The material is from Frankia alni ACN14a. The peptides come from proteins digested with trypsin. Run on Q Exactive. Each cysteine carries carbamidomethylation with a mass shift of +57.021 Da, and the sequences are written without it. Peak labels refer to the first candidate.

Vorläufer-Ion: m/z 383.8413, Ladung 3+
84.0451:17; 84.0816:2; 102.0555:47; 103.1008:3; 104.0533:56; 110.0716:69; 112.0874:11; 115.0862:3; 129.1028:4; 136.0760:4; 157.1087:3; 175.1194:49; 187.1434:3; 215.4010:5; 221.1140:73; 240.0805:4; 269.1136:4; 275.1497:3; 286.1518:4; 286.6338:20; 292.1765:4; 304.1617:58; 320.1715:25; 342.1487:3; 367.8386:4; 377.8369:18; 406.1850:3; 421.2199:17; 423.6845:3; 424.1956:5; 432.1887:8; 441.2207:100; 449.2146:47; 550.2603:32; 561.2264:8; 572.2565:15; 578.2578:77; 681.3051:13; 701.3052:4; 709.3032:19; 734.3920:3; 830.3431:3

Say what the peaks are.
- 84.0451: imm. E-H2O
- 102.0555: imm. E
- 104.0533: imm. M
- 110.0716: imm. H
- 112.0874: imm. R-NH3
- 136.0760: imm. Y
- 157.1087: y1-H2O
- 175.1194: y1
- 221.1140: y3(2+)
- 286.1518: y2-H2O
- 286.6338: y4(2+)
- 292.1765: a2
- 304.1617: y2
- 320.1715: b2
- 342.1487: y5-H2O(2+)
- 377.8369: p-H2O(3+)
- 421.2199: a3
- 423.6845: b6(2+)
- 424.1956: y3-NH3
- 432.1887: b3-NH3
- 441.2207: y3
- 449.2146: b3
- 550.2603: a4
- 561.2264: b4-NH3
- 572.2565: y4
- 578.2578: b4
- 681.3051: a5
- 701.3052: y5
- 709.3032: b5
- 830.3431: y6

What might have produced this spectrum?
RYEEMHER
P(correct): 99%

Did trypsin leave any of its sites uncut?
1 left uncut: after R1.

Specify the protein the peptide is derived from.
Methyltransferase (FRAAL4892, Q0RG56), residues 163 to 170.

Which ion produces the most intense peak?
It is y3 at m/z 441.2207: the last 3 residues (HER), charge 1+.